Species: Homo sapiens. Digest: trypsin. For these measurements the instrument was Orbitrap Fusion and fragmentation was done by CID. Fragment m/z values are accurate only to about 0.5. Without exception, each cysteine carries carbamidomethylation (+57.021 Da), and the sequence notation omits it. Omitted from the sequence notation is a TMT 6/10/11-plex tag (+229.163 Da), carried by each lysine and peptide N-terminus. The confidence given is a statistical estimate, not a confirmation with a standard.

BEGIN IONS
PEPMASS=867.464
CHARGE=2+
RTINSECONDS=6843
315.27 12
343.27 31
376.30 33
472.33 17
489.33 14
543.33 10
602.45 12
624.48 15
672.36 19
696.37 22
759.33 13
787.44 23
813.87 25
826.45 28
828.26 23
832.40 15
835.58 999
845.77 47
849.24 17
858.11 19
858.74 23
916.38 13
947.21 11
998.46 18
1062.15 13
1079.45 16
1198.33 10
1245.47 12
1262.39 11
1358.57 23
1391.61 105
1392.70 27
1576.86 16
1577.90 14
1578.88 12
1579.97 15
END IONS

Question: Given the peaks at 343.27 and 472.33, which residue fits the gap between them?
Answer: The spacing of 129.06 matches glutamate (E), whose residue mass is 129.04.

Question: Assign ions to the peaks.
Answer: 376.30 (y1), 1391.61 (y10), 696.37 (y10++), 343.27 (b1), 472.33 (b2), 543.33 (b3), 672.36 (b4), 1358.57 (b10), 315.27 (a1), 858.74 (prec-H2O++), 1392.70 (y10 13C)

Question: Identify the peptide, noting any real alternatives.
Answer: LEAESM[+15.9949]GFFTK
Estimated confidence: confident
Close rivals: n/a

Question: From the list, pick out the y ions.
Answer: y1 and y10.